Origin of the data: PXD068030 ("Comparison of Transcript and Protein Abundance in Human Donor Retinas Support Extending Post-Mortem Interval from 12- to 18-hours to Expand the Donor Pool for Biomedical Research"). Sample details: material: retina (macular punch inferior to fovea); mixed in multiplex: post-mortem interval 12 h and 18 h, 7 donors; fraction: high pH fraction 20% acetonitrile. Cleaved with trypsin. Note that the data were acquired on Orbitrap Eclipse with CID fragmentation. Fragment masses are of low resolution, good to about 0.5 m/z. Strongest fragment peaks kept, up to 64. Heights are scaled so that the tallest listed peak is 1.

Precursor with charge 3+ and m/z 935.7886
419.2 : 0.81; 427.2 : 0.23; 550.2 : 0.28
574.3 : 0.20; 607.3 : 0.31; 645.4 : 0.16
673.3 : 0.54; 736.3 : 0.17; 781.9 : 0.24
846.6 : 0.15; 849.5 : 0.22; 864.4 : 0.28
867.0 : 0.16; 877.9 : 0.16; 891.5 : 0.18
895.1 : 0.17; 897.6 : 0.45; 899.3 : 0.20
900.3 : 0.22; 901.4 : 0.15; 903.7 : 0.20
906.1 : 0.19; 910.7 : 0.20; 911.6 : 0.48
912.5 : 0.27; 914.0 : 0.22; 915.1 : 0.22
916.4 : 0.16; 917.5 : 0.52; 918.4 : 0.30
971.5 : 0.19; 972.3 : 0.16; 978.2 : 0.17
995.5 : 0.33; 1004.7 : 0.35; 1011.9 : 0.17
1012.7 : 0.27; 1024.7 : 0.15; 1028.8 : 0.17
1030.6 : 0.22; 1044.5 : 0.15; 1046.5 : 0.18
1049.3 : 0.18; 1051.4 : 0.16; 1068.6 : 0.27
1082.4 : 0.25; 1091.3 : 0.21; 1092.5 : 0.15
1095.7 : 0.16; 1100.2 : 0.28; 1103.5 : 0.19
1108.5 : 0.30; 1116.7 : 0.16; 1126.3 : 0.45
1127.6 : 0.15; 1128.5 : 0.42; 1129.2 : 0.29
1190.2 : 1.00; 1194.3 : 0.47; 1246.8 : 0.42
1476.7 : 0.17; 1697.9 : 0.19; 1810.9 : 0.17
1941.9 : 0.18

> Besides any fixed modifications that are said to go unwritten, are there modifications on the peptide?
Yes, the following: acetylation on the N-terminus and oxidation on M23.

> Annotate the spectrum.
1190.2: y20(2+)
419.2: y3
911.6: b8
1194.3: b21(2+)
897.6: y15(2+)
1126.3: y19(2+)
1128.5: b20(2+)
1246.8: y21(2+)
1004.7: y17(2+)
995.5: y8
607.3: y5
1108.5: y9
864.4: y7
1100.2: b19(2+)
550.2: y4
912.5: b8 isotope
1068.6: y18(2+)
1012.7: b9
427.2: b4
849.5: b15(2+)
1091.3: b19-H2O(2+)
1697.9: b15
906.1: b16(2+)
971.5: b17(2+)
1941.9: b17
736.3: y6
1810.9: b16
1095.7: b10-H2O

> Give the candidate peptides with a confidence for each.
[Acetyl]-ASLLQDQLTTDQDLLLMQEGMPM[Oxidation]R (confident)

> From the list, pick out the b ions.
b4, b8, b9, b15, b16, b17, b19, b20 and b21.

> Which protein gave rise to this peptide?
1-phosphatidylinositol 4,5-bisphosphate phosphodiesterase delta-4 (PLCD4, Q9BRC7), residues 2 to 25.

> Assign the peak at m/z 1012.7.
The peak at m/z 1012.7 is assigned to b9, which represents the first 9 residues (ASLLQDQLT), charge 1+.

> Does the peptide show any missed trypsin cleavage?
No site was missed.